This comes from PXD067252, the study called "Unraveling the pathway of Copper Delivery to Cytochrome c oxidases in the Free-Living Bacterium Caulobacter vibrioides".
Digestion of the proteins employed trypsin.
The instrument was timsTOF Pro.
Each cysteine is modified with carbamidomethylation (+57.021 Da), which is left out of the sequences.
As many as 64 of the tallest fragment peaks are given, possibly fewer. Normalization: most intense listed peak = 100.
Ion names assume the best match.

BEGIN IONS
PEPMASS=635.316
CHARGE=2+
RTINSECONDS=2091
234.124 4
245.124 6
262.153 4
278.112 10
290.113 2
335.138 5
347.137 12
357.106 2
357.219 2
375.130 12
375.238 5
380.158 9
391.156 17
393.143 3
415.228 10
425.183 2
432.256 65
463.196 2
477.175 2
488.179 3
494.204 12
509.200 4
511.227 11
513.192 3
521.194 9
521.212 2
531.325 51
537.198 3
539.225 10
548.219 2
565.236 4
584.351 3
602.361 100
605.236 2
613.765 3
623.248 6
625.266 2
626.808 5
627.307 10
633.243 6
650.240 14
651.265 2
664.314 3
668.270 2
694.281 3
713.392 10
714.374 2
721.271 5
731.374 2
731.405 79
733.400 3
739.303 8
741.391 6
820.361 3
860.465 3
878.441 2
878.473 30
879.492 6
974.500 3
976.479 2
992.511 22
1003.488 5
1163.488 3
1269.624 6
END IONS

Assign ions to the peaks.
262.15 y2+ +SR
375.24 y3+ +L
432.26 y4+ +G
531.33 y5+ +V
602.36 y6+ +A
731.41 y7+ +E
878.47 y8+ +F
992.51 y9+ +N
278.11 b3+ +GGY
539.23 b5+ +NF
668.27 b6+ +E
739.30 b7+ +A
245.12 y2-NH3+
415.23 y4-NH3+
584.35 y6-H2O+
713.39 y7-H2O+
714.37 y7-NH3+
860.47 y8-H2O+
974.50 y9-H2O+
375.13 b4-NH3+
521.21 b5-H2O+
820.36 b8-H2O+
511.23 a5+
626.81 parent-NH3++
1269.62 parent+
335.14 int(GYN)
425.18 int(YNF)

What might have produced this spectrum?
GGYNFEAVGLSR
Conf.: confident, 99%

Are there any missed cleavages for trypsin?
There are none.

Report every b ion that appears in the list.
b3, b5, b6 and b7.

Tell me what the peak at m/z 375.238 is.
The ion y3+ gives the peak at m/z 375.238; it corresponds to the last 3 residues (LSR), charge 1+.